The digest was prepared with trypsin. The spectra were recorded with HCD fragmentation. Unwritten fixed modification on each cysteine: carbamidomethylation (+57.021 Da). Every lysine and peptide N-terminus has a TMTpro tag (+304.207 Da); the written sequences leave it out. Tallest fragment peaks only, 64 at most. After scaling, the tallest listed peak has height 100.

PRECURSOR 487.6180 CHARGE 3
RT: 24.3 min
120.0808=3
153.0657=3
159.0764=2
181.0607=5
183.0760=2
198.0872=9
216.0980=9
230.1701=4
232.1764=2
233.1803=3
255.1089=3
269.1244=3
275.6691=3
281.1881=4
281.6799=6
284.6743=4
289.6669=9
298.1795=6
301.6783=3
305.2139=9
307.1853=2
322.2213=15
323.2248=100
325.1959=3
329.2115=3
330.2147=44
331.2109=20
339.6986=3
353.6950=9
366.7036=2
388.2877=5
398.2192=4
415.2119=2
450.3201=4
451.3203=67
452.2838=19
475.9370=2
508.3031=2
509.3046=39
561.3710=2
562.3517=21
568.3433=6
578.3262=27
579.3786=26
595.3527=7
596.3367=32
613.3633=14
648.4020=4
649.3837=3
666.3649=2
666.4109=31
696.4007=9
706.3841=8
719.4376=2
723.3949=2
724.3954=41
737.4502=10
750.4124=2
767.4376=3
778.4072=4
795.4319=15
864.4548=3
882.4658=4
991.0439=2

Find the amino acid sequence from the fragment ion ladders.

Precursor record: m/z 487.6180 | charge 3+ | neutral mass 1459.832 Da.

Reading the y ions from the C-terminus, with water plus a proton (19.018) as the start:
y1 451.3203: +432.3025 = K(+304.21)
y2 579.3786: +128.0583 = Q
y3 666.4109: +87.0323 = S
y4 737.4502: +71.0393 = A
MH+ exceeds the last y ion by 723.39, corresponding to a gap that this step does not resolve

b ladder from the N-terminus, baseline proton = 1.007:
b1 452.2838: +451.2765 = F with the terminal +304.21
b2 509.3046: +57.0208 = G
b3 596.3367: +87.0321 = S
b4 724.3954: +128.0587 = Q
b5 795.4319: +71.0365 = A
b6 882.4658: +87.0339 = S
MH+ less water exceeds the last b ion by 560.36, corresponding to a gap (could be K(+304.21) + Q, in either order)

Spectrum assigned to FGSQASQK (calc. 1459.828 Da).

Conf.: firm
Marked peaks:
m/z 120.08: F immonium
m/z 159.08: int. AS
m/z 198.09: int. SQ-H2O
m/z 216.10: int. SQ
m/z 281.68: y2-NH3++
m/z 305.21: cleaved tag
m/z 325.20: y3-NH3++
m/z 451.32: y1+
m/z 452.28: b1+
m/z 509.30: b2+
m/z 561.37: y2-H2O+
m/z 562.35: y2-NH3+
m/z 568.34: a3+
m/z 578.33: b3-H2O+
m/z 579.38: y2+
m/z 596.34: b3+
m/z 648.40: y3-H2O+
m/z 649.38: y3-NH3+
m/z 666.41: y3+
m/z 696.40: a4+
m/z 706.38: b4-H2O+
m/z 719.44: y4-H2O+
m/z 724.40: b4+
m/z 737.45: y4+
m/z 767.44: a5+
m/z 778.41: b5-NH3+
m/z 795.43: b5+
m/z 864.45: b6-H2O+
m/z 882.47: b6+